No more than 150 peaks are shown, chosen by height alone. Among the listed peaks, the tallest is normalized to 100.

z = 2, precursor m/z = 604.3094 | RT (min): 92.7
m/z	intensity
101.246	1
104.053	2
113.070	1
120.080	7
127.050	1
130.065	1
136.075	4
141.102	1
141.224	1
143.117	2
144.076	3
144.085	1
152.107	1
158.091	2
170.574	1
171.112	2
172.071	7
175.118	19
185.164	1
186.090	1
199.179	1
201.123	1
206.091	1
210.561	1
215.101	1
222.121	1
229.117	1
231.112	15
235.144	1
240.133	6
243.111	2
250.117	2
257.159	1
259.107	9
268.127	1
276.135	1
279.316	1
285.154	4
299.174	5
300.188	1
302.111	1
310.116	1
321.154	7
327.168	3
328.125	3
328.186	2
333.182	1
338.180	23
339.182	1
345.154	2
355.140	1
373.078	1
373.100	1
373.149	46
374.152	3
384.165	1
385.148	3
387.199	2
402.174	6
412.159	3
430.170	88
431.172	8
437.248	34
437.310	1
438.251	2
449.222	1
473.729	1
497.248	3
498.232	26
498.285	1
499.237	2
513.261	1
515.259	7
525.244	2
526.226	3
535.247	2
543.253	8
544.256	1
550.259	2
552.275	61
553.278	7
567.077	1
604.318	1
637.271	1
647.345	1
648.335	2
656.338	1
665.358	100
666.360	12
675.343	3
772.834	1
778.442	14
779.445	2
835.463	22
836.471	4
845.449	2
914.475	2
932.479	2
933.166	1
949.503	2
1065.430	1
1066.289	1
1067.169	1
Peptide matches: {"[-17.0265]-QFNGLLDVYR": "99%"}
Modifications: cyclisation to pyroglutamate on the N-terminus
Formula: C56H82N14O16
Mass error: +0.8 ppm
Backbone bonds with an ion: 8 of 9
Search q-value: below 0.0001
Neutral mass: 1206.604 Da
Peak identities: 665.358 (y5); 430.170 (b4); 552.275 (y4); 373.149 (b3); 437.248 (y3); 338.180 (y2); 835.463 (y7); 175.118 (y1); 231.112 (a2); 778.442 (y6); 666.360 (y5 13C); 259.107 (b2); 543.253 (b5); 431.172 (b4 13C); 321.154 (y2-NH3); 172.071 (internal NG); 515.259 (a5); 120.080 (Imm-F); 553.278 (y4 13C); 402.174 (a4); 285.154 (internal NGL); 136.075 (Imm-Y); 836.471 (y7 13C); 144.076 (internal NG-CO); 412.159 (b4-H2O); 374.152 (b3 13C); 526.226 (b5-NH3); 949.503 (y8); 648.335 (y5-NH3); 438.251 (y3 13C); 932.479 (y8-NH3); 158.091 (y1-NH3); 779.445 (y6 13C); 328.186 (internal LDV); 535.247 (y4-NH3); 345.154 (a3); 143.117 (internal GL-CO); 171.112 (internal GL); 525.244 (b5-H2O); 656.338 (b6); 647.345 (y5-H2O); 339.182 (y2 13C); 544.256 (b5 13C); 229.117 (internal LD); 201.123 (internal LD-CO); 355.140 (b3-H2O); 215.101 (internal DV); 333.182 (y5++)

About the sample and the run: The sample was sourced from Marchantia polymorpha. The sample: run type: fraction series; material: thallus with rhizoids; pooled conditions: Tak-1, Tak-2, Mpfer-1, Mpmri-1; extract: strong cation exchange fractionation; fraction: SCX fraction 8. The protein sample was treated with trypsin for digestion. The mass spectrometer used was Q Exactive Plus, with HCD as the fragmentation method.